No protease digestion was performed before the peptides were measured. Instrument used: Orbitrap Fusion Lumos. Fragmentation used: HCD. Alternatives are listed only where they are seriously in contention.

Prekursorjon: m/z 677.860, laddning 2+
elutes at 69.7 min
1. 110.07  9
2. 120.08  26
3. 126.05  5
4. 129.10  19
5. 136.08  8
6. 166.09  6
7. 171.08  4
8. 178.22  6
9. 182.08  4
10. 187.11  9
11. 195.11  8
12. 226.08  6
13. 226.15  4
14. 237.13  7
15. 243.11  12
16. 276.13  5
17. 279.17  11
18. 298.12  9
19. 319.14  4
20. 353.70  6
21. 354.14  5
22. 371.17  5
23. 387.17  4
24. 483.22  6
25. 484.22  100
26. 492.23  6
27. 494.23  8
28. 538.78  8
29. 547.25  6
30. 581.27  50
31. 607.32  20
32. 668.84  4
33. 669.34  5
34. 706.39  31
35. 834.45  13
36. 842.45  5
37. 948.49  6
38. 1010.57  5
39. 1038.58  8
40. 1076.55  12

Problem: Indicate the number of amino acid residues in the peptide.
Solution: 11 residues.

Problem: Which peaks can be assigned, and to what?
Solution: y2 (279.17); b2 (237.13); b4 (494.23); b5 (607.32); b6 (706.39); b6^2 (353.70); b7 (834.45); b8 (948.49); b9 (1076.55); b9^2 (538.78); prec-17^2 (669.34); int QNQ (371.17); immonium H (110.07); immonium F (120.08)

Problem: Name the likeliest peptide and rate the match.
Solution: HVEQLVQNQFI
Certainty: very high

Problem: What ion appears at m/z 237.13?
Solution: The ion observed at m/z 237.13 is b2. It represents the first 2 residues (HV), charge 1+.

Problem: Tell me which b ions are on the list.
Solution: b2, b4, b5, b6, b7, b8 and b9.